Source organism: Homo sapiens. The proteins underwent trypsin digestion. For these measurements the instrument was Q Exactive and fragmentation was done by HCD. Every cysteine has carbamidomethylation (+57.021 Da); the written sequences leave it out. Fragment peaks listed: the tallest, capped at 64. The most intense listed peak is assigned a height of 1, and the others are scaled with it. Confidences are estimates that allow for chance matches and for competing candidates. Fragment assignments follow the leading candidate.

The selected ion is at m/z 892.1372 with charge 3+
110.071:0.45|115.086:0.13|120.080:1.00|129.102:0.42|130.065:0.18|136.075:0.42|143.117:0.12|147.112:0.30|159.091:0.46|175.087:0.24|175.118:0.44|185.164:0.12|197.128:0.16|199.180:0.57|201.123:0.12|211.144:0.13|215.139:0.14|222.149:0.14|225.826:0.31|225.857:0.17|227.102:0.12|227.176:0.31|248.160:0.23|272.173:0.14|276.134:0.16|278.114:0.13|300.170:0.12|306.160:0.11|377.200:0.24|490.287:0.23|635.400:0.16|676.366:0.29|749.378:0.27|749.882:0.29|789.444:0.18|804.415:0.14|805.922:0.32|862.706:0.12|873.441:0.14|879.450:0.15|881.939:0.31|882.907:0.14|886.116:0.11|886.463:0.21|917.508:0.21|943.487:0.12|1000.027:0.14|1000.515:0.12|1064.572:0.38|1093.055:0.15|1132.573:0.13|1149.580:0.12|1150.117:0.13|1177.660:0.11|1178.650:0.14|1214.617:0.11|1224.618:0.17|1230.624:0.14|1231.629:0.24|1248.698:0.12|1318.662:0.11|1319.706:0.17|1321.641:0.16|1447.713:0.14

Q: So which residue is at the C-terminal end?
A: Lysine (K).

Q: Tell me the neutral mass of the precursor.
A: 2673.390 Da, which is the difference m/z − 1.00728 multiplied by 3.

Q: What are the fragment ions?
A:
y1: 147.112
y2: 248.160
y3: 377.200
y4: 490.287
y5: 676.366
y6: 789.444
y7: 917.508
y8: 1064.572
y9: 1177.660
y10: 1248.698
y21²⁺: 1224.618
b2: 227.176
b14²⁺: 749.378
b15²⁺: 805.922
b16²⁺: 879.450
b17²⁺: 943.487
b18²⁺: 1000.027
b19²⁺: 1093.055
y1-H2O: 129.102
a2: 199.180
prec-NH3³⁺: 886.463
internal LW-CO: 272.173
internal FQ: 276.134
internal LW: 300.170
Imm-F: 120.080
Imm-W: 159.091
b14²⁺ 13C: 749.882

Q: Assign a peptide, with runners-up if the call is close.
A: {"LLGQSQDNEKELAALFQLWLETK": 0.99}

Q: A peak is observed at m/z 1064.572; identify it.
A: The ion observed at m/z 1064.572 is y8. It represents the last 8 residues (FQLWLETK), charge 1+.